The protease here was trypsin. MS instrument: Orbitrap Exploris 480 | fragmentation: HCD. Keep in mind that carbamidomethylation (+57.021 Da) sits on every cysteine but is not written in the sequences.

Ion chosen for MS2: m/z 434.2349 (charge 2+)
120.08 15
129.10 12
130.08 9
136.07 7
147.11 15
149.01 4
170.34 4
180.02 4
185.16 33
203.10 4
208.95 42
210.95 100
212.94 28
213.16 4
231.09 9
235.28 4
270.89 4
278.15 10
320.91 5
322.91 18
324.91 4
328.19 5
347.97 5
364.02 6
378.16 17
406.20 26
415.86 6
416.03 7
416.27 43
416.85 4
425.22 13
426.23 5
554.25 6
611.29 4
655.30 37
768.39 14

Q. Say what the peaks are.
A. y5 at 655.30; a2 at 185.16; TEF internal at 378.16; y1 at 147.11; immonium F at 120.08; y6 at 768.39; y3 at 425.22; y1-H2O at 129.10; y2 at 278.15; y1-NH3 at 130.08; y4 at 554.25; b2 at 213.16

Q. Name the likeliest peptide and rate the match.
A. VLTEFMK - firm